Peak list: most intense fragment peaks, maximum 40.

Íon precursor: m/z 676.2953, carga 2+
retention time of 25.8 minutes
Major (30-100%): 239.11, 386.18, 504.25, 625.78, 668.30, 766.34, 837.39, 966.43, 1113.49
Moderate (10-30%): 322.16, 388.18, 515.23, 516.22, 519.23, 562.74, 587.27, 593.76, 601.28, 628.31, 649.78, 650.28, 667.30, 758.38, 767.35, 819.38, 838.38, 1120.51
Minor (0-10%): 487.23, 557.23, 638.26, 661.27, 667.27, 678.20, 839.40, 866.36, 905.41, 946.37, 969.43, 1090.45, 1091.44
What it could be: {"THFEAFDNQSR": "90%"}
Chemical formula: C58H82N18O20
Theoretical neutral mass: 1350.5953 Da
Precursor mass error: -14.2 ppm
From protein: Invertase 2 (SUC2, P00724)
Residues: 268-278
Taxon: Saccharomyces cerevisiae
Order taken from the database: F6-D7, N8-Q9, S10-R11
Fragment matches: y4 at 504.25 | y6 at 766.34 | y7 at 837.39 | y8 at 966.43 | y9 at 1113.49 | y10^2 at 625.78 | b2 at 239.11 | b3 at 386.18 | b4 at 515.23 | b9 at 1090.45 | y4-17 at 487.23 | y5-18 at 601.28 | y7-18 at 819.38 | precursor-18^2 at 667.30 | b9 M+1 at 1091.44

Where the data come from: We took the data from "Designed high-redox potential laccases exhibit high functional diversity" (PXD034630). Sample from Saccharomyces cerevisiae. Recorded for this sample: material: gel band of secreted recombinant laccase; genotype: expressing PROSS-designed Trametes hirsuta laccase Th3; treatment: N-deglycosylation. The protein sample was treated with trypsin for digestion. The measurements were made on maXis.